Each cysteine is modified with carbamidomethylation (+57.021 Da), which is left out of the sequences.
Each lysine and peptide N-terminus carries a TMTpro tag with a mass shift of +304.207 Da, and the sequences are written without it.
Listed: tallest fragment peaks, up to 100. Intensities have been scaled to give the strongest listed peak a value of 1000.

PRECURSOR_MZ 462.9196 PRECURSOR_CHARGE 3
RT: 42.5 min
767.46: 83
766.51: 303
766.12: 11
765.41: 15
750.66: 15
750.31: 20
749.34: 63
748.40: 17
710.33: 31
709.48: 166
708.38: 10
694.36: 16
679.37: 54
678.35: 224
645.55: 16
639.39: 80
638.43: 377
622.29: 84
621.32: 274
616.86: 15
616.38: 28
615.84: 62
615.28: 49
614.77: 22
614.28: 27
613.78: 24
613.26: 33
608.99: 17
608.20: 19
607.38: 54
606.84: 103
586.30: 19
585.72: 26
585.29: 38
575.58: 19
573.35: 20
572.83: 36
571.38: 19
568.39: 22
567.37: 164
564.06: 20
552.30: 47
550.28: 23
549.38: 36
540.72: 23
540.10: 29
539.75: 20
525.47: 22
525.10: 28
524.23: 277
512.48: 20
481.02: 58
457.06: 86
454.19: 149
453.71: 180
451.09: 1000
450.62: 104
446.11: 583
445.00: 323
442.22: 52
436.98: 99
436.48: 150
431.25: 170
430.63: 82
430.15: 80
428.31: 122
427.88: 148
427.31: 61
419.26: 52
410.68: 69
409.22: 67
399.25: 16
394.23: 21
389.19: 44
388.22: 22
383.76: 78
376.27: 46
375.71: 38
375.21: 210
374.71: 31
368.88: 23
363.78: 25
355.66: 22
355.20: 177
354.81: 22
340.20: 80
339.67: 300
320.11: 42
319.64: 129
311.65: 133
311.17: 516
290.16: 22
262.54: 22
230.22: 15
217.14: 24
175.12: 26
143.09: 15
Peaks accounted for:
* 175.12 = y(1) +R
* 290.16 = y(2) +D
* 427.31 = y(3) +H
* 524.23 = y(4) +P
* 621.32 = y(5) +P
* 311.17 = y(5)++
* 678.35 = y(6) +G
* 339.67 = y(6)++
* 749.34 = y(7) +A
* 375.21 = y(7)++
* 410.68 = y(8)++ +A
* 567.37 = b(2) +VY
* 638.43 = b(3) +A
* 709.48 = b(4) +A
* 766.51 = b(5) +G
* 606.84 = b(9)++
* 409.22 = y(3)-H2O
* 457.06 = parent-H2O+++
* 525.10 = y(4) isotope
* 568.39 = b(2) isotope
* 622.29 = y(5) isotope
* 639.39 = b(3) isotope
* 679.37 = y(6) isotope
* 710.33 = b(4) isotope
* 750.31 = y(7) isotope
* 767.46 = b(5) isotope
Peptide: VYAAGPPHDR (prob. 0.99)
Mods: only the fixed ones | Elemental formula: C56[13C]7H96N16[15N]2O17 | Mass error: -0.5 ppm | From protein: Putative cytochrome P450 hydroxylase (KY5_6284c, A0A291QI91) | Location: 18-27 | Measured neutral mass: 1385.737 Da | Order taken from the database: V1-Y2

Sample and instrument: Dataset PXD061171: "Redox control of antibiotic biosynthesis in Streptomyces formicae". Material from Streptomyces formicae was analysed. The sample: material: whole-cell biomass; medium: SFM agar; time: 5 days growth. Protease used: trypsin. Mass spectrometer: Orbitrap Eclipse. Fragmentation method: CID. The fragment scans are low resolution (about ±0.5 m/z).